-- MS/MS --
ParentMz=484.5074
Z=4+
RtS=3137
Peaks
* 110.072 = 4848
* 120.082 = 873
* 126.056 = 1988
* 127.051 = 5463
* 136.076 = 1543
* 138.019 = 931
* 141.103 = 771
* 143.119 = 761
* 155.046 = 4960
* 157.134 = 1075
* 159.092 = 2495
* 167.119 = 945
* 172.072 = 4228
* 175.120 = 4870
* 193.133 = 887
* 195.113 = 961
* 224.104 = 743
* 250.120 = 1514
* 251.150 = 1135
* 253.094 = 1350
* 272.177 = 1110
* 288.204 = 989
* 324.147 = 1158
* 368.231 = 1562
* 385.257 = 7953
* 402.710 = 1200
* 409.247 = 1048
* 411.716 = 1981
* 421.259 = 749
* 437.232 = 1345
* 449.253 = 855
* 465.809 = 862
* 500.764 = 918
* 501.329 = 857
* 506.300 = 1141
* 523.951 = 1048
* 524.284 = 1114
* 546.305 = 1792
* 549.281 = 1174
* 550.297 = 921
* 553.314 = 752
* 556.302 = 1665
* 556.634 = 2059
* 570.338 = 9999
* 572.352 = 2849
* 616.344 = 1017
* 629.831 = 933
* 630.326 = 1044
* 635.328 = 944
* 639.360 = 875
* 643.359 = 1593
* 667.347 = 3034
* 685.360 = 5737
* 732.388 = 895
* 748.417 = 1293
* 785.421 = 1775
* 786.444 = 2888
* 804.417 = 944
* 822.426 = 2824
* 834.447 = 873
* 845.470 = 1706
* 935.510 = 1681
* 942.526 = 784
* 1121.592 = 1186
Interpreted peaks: {"y1 +R": 175.120, "y2 +L": 288.204, "y3 +P": 385.257, "y3++": 193.133, "y5 +GQ": 570.338, "y6 +N(+0.98)": 685.360, "y7 +H": 822.426, "y7++": 411.716, "y8 +L": 935.510, "y9 +W": 1121.592, "y10++ +H": 629.831, "y13++ +PTL": 785.421, "y13+++": 523.951, "y14+++ +P": 556.302, "b2 +GN": 172.072, "y3-NH3": 368.231, "y5-NH3": 553.314, "b2-NH3": 155.046, "internal PP-CO": 167.119, "internal PP": 195.113, "internal LH": 251.150, "internal HN(+0.98)": 253.094, "internal HW": 324.147, "internal PPTL": 409.247, "internal LHW": 437.232, "internal PTLH": 449.253, "internal PPPTL": 506.300, "internal PPTLH": 546.305, "internal PPPTLH": 643.359, "internal PPTLHW": 732.388, "internal PTLHWL": 748.417, "imm. H": 110.072, "imm. W": 159.092, "y13+++ isotope": 524.284, "y14+++ isotope": 556.634}
Candidate: GNPPPTLHWLHN(+0.98)GQPLR
Estimated probability: 0.99
Could also be: none close
Mods: deamidation on N12
Molecular formula: C88H131N27O23
Matched intensity: 67%
Protein: NT-3 growth factor receptor (NTRK3, Q16288)
Species: Homo sapiens
Observed mass: 1934.000 Da
Order not fixed by the main ion series: G1-N2, P5-L7, G13-Q14

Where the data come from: Taxonomy: Homo sapiens. Protein cleavage by trypsin. Method used for fragmentation: HCD.